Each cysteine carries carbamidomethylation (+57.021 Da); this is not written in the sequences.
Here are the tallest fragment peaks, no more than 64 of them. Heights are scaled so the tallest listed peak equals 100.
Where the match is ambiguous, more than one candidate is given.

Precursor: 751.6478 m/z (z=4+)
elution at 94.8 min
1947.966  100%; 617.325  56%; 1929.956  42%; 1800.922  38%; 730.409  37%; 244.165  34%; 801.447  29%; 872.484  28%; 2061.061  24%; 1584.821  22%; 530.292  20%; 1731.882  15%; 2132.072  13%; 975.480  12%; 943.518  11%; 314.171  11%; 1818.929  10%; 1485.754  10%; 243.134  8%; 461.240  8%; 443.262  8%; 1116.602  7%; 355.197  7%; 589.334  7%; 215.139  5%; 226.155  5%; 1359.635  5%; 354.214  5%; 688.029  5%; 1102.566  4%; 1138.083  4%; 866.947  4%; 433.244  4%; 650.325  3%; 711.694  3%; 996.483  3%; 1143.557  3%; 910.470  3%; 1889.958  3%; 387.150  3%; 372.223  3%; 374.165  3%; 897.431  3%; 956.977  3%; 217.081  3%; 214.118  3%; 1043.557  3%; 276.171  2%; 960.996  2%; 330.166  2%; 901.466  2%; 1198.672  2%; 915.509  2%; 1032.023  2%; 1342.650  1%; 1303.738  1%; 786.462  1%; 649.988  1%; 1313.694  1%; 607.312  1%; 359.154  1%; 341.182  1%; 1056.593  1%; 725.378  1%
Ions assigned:
| m/z | ion |
|---|---|
| 244.17 | y2 |
| 372.22 | y3 |
| 443.26 | y4 |
| 530.29 | y5 |
| 617.33 | y6 |
| 730.41 | y7 |
| 801.45 | y8 |
| 872.48 | y9 |
| 943.52 | y10 |
| 1056.59 | y11 |
| 243.13 | b2 |
| 314.17 | b3 |
| 461.24 | b4 |
| 589.33 | b5 |
| 1198.67 | b11 |
| 1313.69 | b12 |
| 1485.75 | b14 |
| 1584.82 | b15 |
| 1731.88 | b16 |
| 1818.93 | b17 |
| 1947.97 | b18 |
| 649.99 | b18³⁺ |
| 2061.06 | b19 |
| 2132.07 | b20 |
| 226.16 | y2-H2O |
| 354.21 | y3-H2O |
| 355.20 | y3-NH3 |
| 1800.92 | b17-H2O |
| 1929.96 | b18-H2O |
| 215.14 | a2 |
| 433.24 | a4 |
| 214.12 | internal AAA |
| 217.08 | internal SE |
| 276.17 | internal FK |
| 330.17 | internal SEL |
| 374.17 | internal SSAQ |
| 387.15 | internal VDGD |
Ranked matches:
  LEAFKPGDKIVDGDVFSELAAALSSAQPK, probability 0.99
Calculated mass: 3002.5601 Da | Bonds covered: 20 of 28 | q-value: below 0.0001 | Neutral mass: 3002.562 Da | Order taken from the database: L1-E2, P6-V11, G13-D14, P28-K29

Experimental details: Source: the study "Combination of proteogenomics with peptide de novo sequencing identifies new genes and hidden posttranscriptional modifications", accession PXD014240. This sample is of Sordaria macrospora origin. The sample: strain: R19027 (wild type); genotype: wild type; genome: PRJNA391581; material: mycelium; time: 7 days; medium: BMM liquid medium; method: trypsin digestion, pH 8. Protease for the digest: trypsin.